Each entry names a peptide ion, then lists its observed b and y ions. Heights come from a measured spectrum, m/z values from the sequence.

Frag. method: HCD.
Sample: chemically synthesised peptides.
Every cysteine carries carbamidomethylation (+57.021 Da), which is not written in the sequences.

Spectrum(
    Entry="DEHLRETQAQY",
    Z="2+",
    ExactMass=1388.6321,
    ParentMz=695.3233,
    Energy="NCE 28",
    peaks=[(182.08, 0.110, "y1"), (310.14, 0.198, "y2"), (381.18, 0.074, "y3"), (382.14, 0.226, "b3"), (441.21, 0.055, "b7²⁺"), (495.22, 0.094, "b4"), (505.24, 0.496, "b8²⁺"), (509.24, 0.031, "y4"), (540.76, 0.725, "b9²⁺"), (573.29, 0.291, "y9²⁺"), (604.79, 1.000, "b10²⁺"), (637.81, 0.055, "y10²⁺"), (651.32, 0.078, "b5"), (780.36, 0.075, "b6"), (881.41, 0.145, "b7"), (895.43, 0.144, "y7"), (1008.51, 0.156, "y8"), (1009.47, 0.445, "b8"), (1080.51, 0.764, "b9"), (1145.57, 0.023, "y9"), (1208.57, 0.111, "b10")]
)

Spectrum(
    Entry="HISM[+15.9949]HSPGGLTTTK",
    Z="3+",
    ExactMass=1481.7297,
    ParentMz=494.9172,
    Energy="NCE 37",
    peaks=[(147.11, 0.656, "y1"), (248.16, 0.471, "y2"), (251.15, 0.779, "b2"), (311.64, 0.711, "b5²⁺"), (338.18, 0.243, "b3"), (349.21, 0.262, "y3"), (355.16, 0.475, "b6²⁺"), (387.72, 0.572, "y8²⁺"), (450.26, 0.356, "y4"), (460.71, 0.135, "b9²⁺"), (485.22, 0.340, "b4"), (620.36, 0.141, "y6"), (622.28, 0.161, "b5"), (677.38, 0.590, "y7"), (774.44, 1.000, "y8")]
)

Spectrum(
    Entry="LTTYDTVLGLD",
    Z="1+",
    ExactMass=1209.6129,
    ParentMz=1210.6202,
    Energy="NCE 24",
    peaks=[(215.14, 0.007, "b2"), (304.15, 0.015, "y3"), (316.19, 0.009, "b3"), (417.23, 0.078, "y4"), (479.25, 0.016, "b4"), (516.30, 0.091, "y5"), (594.28, 0.145, "b5"), (617.35, 0.128, "y6"), (695.32, 0.207, "b6"), (732.38, 0.131, "y7"), (794.39, 1.000, "b7"), (895.44, 0.052, "y8"), (907.48, 0.669, "b8"), (964.50, 0.625, "b9"), (996.49, 0.045, "y9"), (1077.58, 0.601, "b10")]
)

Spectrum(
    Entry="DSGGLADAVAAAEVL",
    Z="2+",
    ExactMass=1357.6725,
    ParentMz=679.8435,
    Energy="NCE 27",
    peaks=[(132.10, 0.541, "y1"), (203.07, 0.133, "b2"), (231.17, 1.000, "y2"), (317.11, 0.261, "b4"), (360.21, 0.065, "y3"), (430.19, 0.418, "b5"), (431.25, 0.084, "y4"), (501.23, 0.291, "b6"), (502.29, 0.051, "y5"), (573.32, 0.104, "y6"), (616.26, 0.097, "b7"), (687.29, 0.289, "b8"), (786.36, 0.559, "b9"), (857.40, 0.448, "b10"), (928.44, 0.669, "b11"), (999.47, 0.684, "b12"), (1042.58, 0.046, "y11"), (1128.52, 0.838, "b13")]
)

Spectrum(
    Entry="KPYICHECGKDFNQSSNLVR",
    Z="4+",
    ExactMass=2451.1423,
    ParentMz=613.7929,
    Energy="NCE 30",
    peaks=[(175.12, 0.186, "y1"), (226.15, 0.092, "b2"), (274.19, 0.108, "y2"), (387.27, 0.122, "y3"), (389.22, 0.031, "b3"), (400.20, 0.091, "b6²⁺"), (402.22, 0.035, "y7²⁺"), (464.72, 0.097, "b7²⁺"), (501.31, 0.257, "y4"), (502.30, 0.067, "b4"), (512.56, 0.059, "b12³⁺"), (550.58, 0.076, "b13³⁺"), (573.25, 0.108, "b9²⁺"), (588.35, 0.717, "y5"), (593.26, 0.054, "b14³⁺"), (597.61, 0.040, "y15³⁺"), (622.28, 0.061, "b15³⁺"), (650.96, 0.041, "y16³⁺"), (651.29, 0.051, "b16³⁺"), (662.33, 0.070, "b5"), (675.38, 1.000, "y6"), (682.85, 0.059, "y12²⁺"), (688.65, 0.080, "y17³⁺"), (694.81, 0.065, "b11²⁺"), (743.01, 0.205, "y18³⁺"), (762.86, 0.193, "y13²⁺"), (768.34, 0.168, "b12²⁺"), (775.36, 0.971, "y19³⁺"), (803.44, 0.248, "y7"), (825.36, 0.136, "b13²⁺"), (827.39, 0.119, "y14²⁺"), (895.92, 0.075, "y15²⁺"), (917.48, 0.058, "y8"), (975.93, 0.096, "y16²⁺"), (976.42, 0.090, "b16²⁺"), (1032.47, 0.027, "y17²⁺"), (1033.45, 0.042, "b17²⁺"), (1114.00, 0.028, "y18²⁺"), (1179.58, 0.041, "y10")]
)

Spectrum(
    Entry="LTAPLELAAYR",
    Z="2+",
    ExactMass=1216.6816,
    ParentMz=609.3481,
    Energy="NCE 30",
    peaks=[(175.12, 0.168, "y1"), (215.14, 0.256, "b2"), (338.18, 0.051, "y2"), (409.22, 0.053, "y3"), (466.76, 1.000, "y8²⁺"), (480.26, 0.191, "y4"), (502.28, 0.531, "y9²⁺"), (593.34, 0.158, "y5"), (625.36, 0.050, "b6"), (722.38, 0.360, "y6"), (835.47, 0.166, "y7"), (932.52, 0.632, "y8"), (1003.56, 0.288, "y9"), (1104.60, 0.086, "y10")]
)

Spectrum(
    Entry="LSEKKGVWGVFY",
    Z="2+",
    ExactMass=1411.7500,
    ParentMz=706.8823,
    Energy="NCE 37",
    peaks=[(182.08, 0.531, "y1"), (201.12, 0.169, "b2"), (329.15, 1.000, "y2"), (458.26, 0.075, "b4"), (464.77, 0.011, "b8²⁺"), (493.28, 0.096, "b9²⁺"), (542.81, 0.073, "b10²⁺"), (586.36, 0.101, "b5"), (616.35, 0.017, "b11²⁺"), (643.38, 0.112, "b6"), (742.45, 0.225, "b7"), (928.53, 0.113, "b8"), (955.50, 0.047, "y8"), (985.55, 0.171, "b9"), (1083.60, 0.032, "y9"), (1084.61, 0.216, "b10"), (1231.68, 0.018, "b11"), (1299.67, 0.022, "y11")]
)

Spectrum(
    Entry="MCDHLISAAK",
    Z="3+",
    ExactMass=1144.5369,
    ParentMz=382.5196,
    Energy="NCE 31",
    peaks=[(147.11, 1.000, "y1"), (218.15, 0.675, "y2"), (289.19, 0.371, "y3"), (370.23, 0.252, "y7²⁺"), (376.22, 0.966, "y4"), (407.11, 0.068, "b3"), (489.30, 0.628, "y5"), (507.76, 0.318, "y9²⁺"), (544.16, 0.415, "b4"), (602.39, 0.419, "y6"), (657.25, 0.215, "b5"), (739.45, 0.146, "y7")]
)

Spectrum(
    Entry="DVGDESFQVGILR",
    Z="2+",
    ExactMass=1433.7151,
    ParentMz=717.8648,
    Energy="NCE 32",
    peaks=[(175.12, 0.156, "y1"), (215.10, 0.338, "b2"), (272.12, 0.093, "b3"), (288.20, 0.206, "y2"), (387.15, 0.099, "b4"), (401.29, 0.072, "y3"), (458.31, 0.611, "y4"), (516.19, 0.048, "b5"), (557.38, 0.393, "y5"), (603.23, 0.035, "b6"), (685.44, 0.486, "y6"), (750.29, 0.016, "b7"), (832.50, 0.495, "y7"), (878.35, 0.017, "b8"), (919.54, 0.817, "y8"), (1048.58, 0.431, "y9"), (1163.61, 0.173, "y10"), (1220.63, 1.000, "y11")]
)

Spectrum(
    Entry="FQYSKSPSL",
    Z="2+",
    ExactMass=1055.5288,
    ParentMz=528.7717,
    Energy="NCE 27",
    peaks=[(132.10, 0.051, "y1"), (219.13, 0.021, "y2"), (276.13, 0.686, "b2"), (316.19, 0.146, "y3"), (391.21, 0.007, "y7²⁺"), (403.22, 0.130, "y4"), (419.71, 0.015, "b7²⁺"), (439.20, 0.048, "b3"), (455.24, 0.040, "y8²⁺"), (463.22, 0.020, "b8²⁺"), (526.23, 0.015, "b4"), (531.31, 0.080, "y5"), (618.35, 0.254, "y6"), (654.32, 0.014, "b5"), (741.36, 0.047, "b6"), (781.41, 1.000, "y7"), (838.41, 0.009, "b7"), (909.47, 0.031, "y8"), (925.44, 0.042, "b8")]
)

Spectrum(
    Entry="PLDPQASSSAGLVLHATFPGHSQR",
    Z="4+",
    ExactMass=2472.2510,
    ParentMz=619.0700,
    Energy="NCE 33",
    peaks=[(175.12, 0.106, "y1"), (211.14, 0.298, "b2"), (264.14, 0.139, "y4²⁺"), (303.18, 0.042, "y2"), (326.17, 1.000, "b3"), (341.17, 0.360, "y6²⁺"), (379.86, 0.116, "y10³⁺"), (390.21, 0.208, "y3"), (414.71, 0.053, "y7²⁺"), (417.55, 0.094, "y11³⁺"), (423.22, 0.061, "b4"), (450.57, 0.059, "y12³⁺"), (488.27, 0.033, "y13³⁺"), (500.75, 0.125, "y9²⁺"), (507.28, 0.077, "y14³⁺"), (527.27, 0.110, "y4"), (530.95, 0.059, "y15³⁺"), (551.28, 0.379, "b5"), (559.97, 0.067, "y16³⁺"), (569.28, 0.571, "y10²⁺"), (584.29, 0.201, "y5"), (588.98, 0.076, "y17³⁺"), (617.99, 0.060, "y18³⁺"), (622.32, 0.321, "b6"), (625.82, 0.340, "y11²⁺"), (675.36, 0.226, "y12²⁺"), (681.34, 0.605, "y6"), (709.35, 0.104, "b7"), (716.70, 0.417, "y21³⁺"), (731.90, 0.114, "y13²⁺"), (755.05, 0.041, "y22³⁺"), (760.41, 0.634, "y14²⁺"), (795.93, 0.358, "y15²⁺"), (823.43, 0.058, "b17²⁺"), (828.41, 0.181, "y7"), (839.44, 0.351, "y16²⁺"), (882.96, 0.278, "y17²⁺"), (926.48, 0.286, "y18²⁺"), (929.46, 0.285, "y8"), (962.00, 0.327, "y19²⁺"), (1000.50, 0.339, "y9"), (1011.47, 0.109, "b11"), (1026.02, 0.039, "y20²⁺"), (1124.56, 0.064, "b12"), (1137.55, 0.193, "y10"), (1250.64, 0.081, "y11")]
)

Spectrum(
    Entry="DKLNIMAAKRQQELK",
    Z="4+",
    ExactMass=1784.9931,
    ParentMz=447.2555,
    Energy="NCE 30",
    peaks=[(147.11, 0.139, "y1"), (236.13, 0.006, "b4²⁺"), (244.13, 0.042, "b2"), (260.20, 0.117, "y2"), (292.67, 0.005, "b5²⁺"), (334.20, 0.018, "y8³⁺"), (357.21, 0.040, "b3"), (357.88, 0.035, "y9³⁺"), (389.24, 0.011, "y3"), (393.71, 0.007, "b7²⁺"), (401.23, 0.013, "y6²⁺"), (401.56, 0.078, "y10³⁺"), (429.23, 0.005, "b8²⁺"), (465.28, 0.052, "y7²⁺"), (471.26, 0.218, "b4"), (477.27, 0.020, "y12³⁺"), (500.80, 0.207, "y8²⁺"), (509.61, 0.043, "b13³⁺"), (514.96, 0.068, "y13³⁺"), (536.32, 1.000, "y9²⁺"), (547.30, 0.018, "b14³⁺"), (557.66, 0.019, "y14³⁺"), (584.34, 0.264, "b5"), (601.84, 0.411, "y10²⁺"), (658.38, 0.076, "y11²⁺"), (715.40, 0.067, "y12²⁺"), (801.46, 0.007, "y6"), (1000.59, 0.006, "y8")]
)

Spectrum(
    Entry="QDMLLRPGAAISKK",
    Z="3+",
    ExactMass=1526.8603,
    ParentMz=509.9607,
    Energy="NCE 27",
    peaks=[(147.11, 0.136, "y1"), (238.17, 0.008, "y4²⁺"), (244.09, 0.087, "b2"), (273.68, 0.019, "y5²⁺"), (275.21, 0.018, "y2"), (309.20, 0.005, "y6²⁺"), (362.24, 0.039, "y3"), (375.13, 0.034, "b3"), (379.20, 0.010, "b6²⁺"), (386.24, 0.070, "y8²⁺"), (464.29, 0.445, "y9²⁺"), (475.32, 0.037, "y4"), (491.76, 0.013, "b9²⁺"), (520.83, 1.000, "y10²⁺"), (546.36, 0.037, "y5"), (577.37, 0.546, "y11²⁺"), (617.40, 0.010, "y6"), (642.89, 0.381, "y12²⁺"), (674.42, 0.017, "y7"), (691.38, 0.052, "b13²⁺"), (700.41, 0.187, "y13²⁺"), (771.47, 0.112, "y8")]
)

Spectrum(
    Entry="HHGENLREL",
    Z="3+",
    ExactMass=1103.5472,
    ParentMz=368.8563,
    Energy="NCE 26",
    peaks=[(132.10, 0.174, "y1"), (138.07, 0.327, "b2²⁺"), (166.58, 0.150, "b3²⁺"), (231.10, 0.546, "b4²⁺"), (265.67, 0.027, "y4²⁺"), (275.13, 0.837, "b2"), (288.12, 0.232, "b5²⁺"), (332.15, 0.289, "b3"), (417.25, 1.000, "y3"), (422.71, 0.124, "b7²⁺"), (461.19, 0.367, "b4"), (484.25, 0.023, "y8²⁺"), (487.23, 0.162, "b8²⁺"), (530.33, 0.653, "y4"), (575.23, 0.380, "b5"), (644.37, 0.560, "y5"), (773.42, 0.022, "y6"), (830.44, 0.023, "y7")]
)